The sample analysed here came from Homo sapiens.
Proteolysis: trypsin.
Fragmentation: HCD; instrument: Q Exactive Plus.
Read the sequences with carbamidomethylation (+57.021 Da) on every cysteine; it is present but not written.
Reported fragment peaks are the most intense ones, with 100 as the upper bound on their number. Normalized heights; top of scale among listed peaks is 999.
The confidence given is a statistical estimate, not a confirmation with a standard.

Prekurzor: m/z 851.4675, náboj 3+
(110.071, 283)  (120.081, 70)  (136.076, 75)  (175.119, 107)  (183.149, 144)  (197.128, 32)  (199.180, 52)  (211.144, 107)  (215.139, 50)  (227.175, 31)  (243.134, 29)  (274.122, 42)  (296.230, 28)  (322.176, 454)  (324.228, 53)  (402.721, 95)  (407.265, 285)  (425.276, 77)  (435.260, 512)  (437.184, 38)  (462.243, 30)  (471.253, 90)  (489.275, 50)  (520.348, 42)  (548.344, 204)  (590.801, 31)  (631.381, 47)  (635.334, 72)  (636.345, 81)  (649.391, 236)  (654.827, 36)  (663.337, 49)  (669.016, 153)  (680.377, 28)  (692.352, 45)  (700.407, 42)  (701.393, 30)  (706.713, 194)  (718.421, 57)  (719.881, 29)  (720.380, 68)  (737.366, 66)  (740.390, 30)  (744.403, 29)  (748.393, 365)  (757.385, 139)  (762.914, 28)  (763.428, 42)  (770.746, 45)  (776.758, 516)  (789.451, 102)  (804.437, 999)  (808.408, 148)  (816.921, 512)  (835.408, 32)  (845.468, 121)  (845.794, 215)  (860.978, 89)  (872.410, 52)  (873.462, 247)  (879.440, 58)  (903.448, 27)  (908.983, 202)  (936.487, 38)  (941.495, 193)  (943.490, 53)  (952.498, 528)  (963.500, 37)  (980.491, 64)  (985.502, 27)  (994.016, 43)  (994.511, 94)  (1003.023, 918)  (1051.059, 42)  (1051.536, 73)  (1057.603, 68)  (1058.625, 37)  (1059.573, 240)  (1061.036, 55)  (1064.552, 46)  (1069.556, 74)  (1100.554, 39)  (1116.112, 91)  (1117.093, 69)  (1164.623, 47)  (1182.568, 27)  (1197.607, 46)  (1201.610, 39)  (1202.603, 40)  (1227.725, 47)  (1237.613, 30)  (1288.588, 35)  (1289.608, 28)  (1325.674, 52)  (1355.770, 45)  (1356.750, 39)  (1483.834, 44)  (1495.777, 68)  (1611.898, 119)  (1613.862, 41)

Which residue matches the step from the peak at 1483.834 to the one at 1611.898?
Difference 128.064, in line with glutamine (Q) (residue mass 128.059).

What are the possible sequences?
- (pyro)-QLPLLTSALHGLQQQHPAFSGVAR, 90%

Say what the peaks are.
804.437 [y8], 1003.023 [y19++], 952.498 [y18++], 776.758 [y22+++], 435.260 [b4], 816.921 [y15++], 322.176 [b3], 748.393 [y14++], 407.265 [a4], 110.071 [immonium H], 873.462 [y16++], 1059.573 [y20++], 649.391 [b6], 845.794 [precursor-NH3+++], 548.344 [b5], 908.983 [y17++], 941.495 [y9], 808.408 [y15-NH3++], 183.149 [int. LP-CO], 845.468 [precursor-H2O+++], 1611.898 [b15], 211.144 [int. LP], 175.119 [y1], 789.451 [b8-H2O], 402.721 [y8++], 994.511 [y19-NH3++], 1116.112 [y21++], 471.253 [y9++], 636.345 [y6], 425.276 [int. PLLT], 1069.556 [y10], 1051.536 [y10-H2O], 120.081 [immonium F], 1057.603 [b10], 1495.777 [y14], 718.421 [b7-H2O], 324.228 [int. LPL], 943.490 [y18-H2O++], 199.180 [int. LL-CO], 1325.674 [y12], 489.275 [y5], 215.139 [int. LT], 663.337 [y12++], 631.381 [b6-H2O], 1164.623 [y22++], 1197.607 [y11], 1355.770 [b13], 1483.834 [b14], 994.016 [y19-H2O++], 520.348 [a5], 1051.059 [y20-NH3++], 654.827 [y12-NH3++], 197.128 [a2], 227.175 [int. LL], 590.801 [y11-NH3++], 462.243 [y9-H2O++], 744.403 [y21+++], 719.881 [y13++]